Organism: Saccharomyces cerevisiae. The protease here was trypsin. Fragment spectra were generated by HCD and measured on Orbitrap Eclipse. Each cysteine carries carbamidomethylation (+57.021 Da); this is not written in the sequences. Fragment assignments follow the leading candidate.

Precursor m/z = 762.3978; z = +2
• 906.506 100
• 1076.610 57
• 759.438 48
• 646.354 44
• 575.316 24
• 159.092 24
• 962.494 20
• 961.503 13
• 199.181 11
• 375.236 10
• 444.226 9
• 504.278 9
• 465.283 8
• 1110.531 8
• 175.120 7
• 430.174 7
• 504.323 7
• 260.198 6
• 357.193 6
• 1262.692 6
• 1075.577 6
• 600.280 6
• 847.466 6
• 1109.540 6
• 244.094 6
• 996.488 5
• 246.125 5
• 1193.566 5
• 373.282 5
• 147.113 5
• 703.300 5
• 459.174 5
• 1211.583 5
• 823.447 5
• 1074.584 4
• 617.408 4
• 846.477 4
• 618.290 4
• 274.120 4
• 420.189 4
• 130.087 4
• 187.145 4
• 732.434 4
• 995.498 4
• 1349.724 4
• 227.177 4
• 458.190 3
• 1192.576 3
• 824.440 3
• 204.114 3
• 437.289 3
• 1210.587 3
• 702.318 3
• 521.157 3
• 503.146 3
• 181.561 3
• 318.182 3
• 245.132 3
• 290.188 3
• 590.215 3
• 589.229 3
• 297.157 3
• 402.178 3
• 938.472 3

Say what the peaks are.
y1 +R = 175.120 | y3 +SL = 375.236 | y4 +E = 504.278 | y5 +A = 575.316 | y6 +A = 646.354 | y7 +L = 759.438 | y8 +F = 906.506 | y9 +K(ac) = 1076.610 | y10 +W = 1262.692 | y11 +S = 1349.724 | b5 = 618.290 | b3-H2O = 244.094 | b4-H2O = 430.174 | b5-H2O = 600.280 | internal SW-CO = 246.125 | internal SW = 274.120 | internal K(ac)F-CO = 290.188 | internal K(ac)F = 318.182 | internal WK(ac) = 357.193 | internal SWK(ac) = 444.226 | imm(W) = 159.092

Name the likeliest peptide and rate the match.
SSSWK(ac)FLAAESLR (99%)